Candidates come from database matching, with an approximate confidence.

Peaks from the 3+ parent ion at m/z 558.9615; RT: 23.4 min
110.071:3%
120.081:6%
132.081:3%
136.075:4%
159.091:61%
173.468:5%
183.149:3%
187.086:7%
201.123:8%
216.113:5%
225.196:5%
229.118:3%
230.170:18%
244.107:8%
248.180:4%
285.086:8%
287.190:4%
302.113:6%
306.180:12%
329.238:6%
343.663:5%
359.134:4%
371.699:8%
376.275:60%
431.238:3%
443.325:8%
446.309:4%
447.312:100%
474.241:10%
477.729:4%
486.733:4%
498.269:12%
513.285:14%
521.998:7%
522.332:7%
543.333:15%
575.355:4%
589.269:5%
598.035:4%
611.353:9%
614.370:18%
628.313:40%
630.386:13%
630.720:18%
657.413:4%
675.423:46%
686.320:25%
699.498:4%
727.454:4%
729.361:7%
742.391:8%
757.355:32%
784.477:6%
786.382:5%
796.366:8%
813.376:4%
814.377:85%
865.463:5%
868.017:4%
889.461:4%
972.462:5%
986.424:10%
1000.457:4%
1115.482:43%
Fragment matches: 159.091 -> imm(W); 201.123 -> DL-CO internal; 216.113 -> GW-CO internal; 229.118 -> DL internal; 230.170 -> whole tag; 244.107 -> GW internal; 287.190 -> b1; 302.113 -> WD internal; 359.134 -> GWD internal; 376.275 -> y1; 447.312 -> y2; 513.285 -> b3; 628.313 -> b4; 657.413 -> y4-H2O; 675.423 -> y4; 729.361 -> a5; 757.355 -> b5; 786.382 -> a6; 796.366 -> b6-H2O; 814.377 -> b6; 972.462 -> a7; 1000.457 -> b7; 1115.482 -> b8
Plausible peptides: {"(tmt)-GPEDEGWDLAK(tmt)": "99%"}
Formula: C69[13C]8H117N15[15N]2O24
Intensity explained: 66%
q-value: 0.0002
Measured neutral mass: 1673.863 Da
Order taken from the database: P2-E3
Likely co-fragmented peptide: (tmt)-MHLMFVPDGQGGR, 3+, precursor 558.62. Ions: 474.241 -> y5; 498.269 -> b2; 589.269 -> y6; 611.353 -> b3; 686.320 -> y7; 742.391 -> b4; 889.461 -> b5

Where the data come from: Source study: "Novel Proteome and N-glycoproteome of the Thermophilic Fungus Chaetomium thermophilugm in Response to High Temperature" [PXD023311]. Taxon: Thermochaetoides thermophila. The sample: strain: CGMCC 3.17990; material: mycelium; medium: CCM medium; time: 3 days growth; temperature: 30, 50 and 55 °C mixed in one TMT set; fraction: 3. For digestion, trypsin was used. MS instrument: Q Exactive Plus | fragmentation: HCD.